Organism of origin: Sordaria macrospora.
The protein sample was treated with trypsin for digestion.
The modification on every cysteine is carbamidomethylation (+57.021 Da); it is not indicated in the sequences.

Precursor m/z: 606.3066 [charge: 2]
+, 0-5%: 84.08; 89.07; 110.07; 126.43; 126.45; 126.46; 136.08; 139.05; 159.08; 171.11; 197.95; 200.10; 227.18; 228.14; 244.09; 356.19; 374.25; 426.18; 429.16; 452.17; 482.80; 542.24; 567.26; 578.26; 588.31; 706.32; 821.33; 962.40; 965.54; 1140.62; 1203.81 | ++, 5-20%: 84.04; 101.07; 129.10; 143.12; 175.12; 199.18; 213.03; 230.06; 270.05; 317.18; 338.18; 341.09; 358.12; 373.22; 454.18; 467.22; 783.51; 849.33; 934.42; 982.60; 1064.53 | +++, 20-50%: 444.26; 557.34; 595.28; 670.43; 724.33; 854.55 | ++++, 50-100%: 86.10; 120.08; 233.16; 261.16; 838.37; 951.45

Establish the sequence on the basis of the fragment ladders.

Taking the precursor at m/z 606.3066 with its charge of 2+, we get a neutral mass of 1210.599 Da.

y fragments, read from the C-terminus, starting with one water and one proton (19.018):
y1 175.12: +156.10 = R
y2 338.18: +163.06 = Y
y3 467.22: +129.04 = E
y4 595.28: +128.06 = Q
y5 724.33: +129.05 = E
y6 838.37: +114.04 = N
y7 951.45: +113.08 = L/I
y8 1064.53: +113.08 = L/I
Whole peptide (MH+) minus the last y ion: 147.08 = F

We read the b series from the N-terminus, starting from a proton (1.007):
b2 261.16: +260.15 = a gap (could be F + L/I, in either order)
b3 374.25: +113.09 = L/I

Matched peptide: FLLNEQEYR. Calculated mass: 1210.598 Da. The masses do not tell L from I, so that choice is not read from the ladders.

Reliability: very high
Peak annotations: 84.04 -> E-18 immonium; 86.10 -> L/I immonium; 101.07 -> Q immonium; 120.08 -> F immonium; 136.08 -> Y immonium; 175.12 -> y1; 199.18 -> internal LL-28; 227.18 -> internal LL; 228.14 -> internal LN; 233.16 -> a2; 244.09 -> internal NE; 261.16 -> b2; 338.18 -> y2; 374.25 -> b3; 467.22 -> y3; 595.28 -> y4; 706.32 -> y5-18; 724.33 -> y5; 821.33 -> y6-17; 838.37 -> y6; 934.42 -> y7-17; 951.45 -> y7; 1064.53 -> y8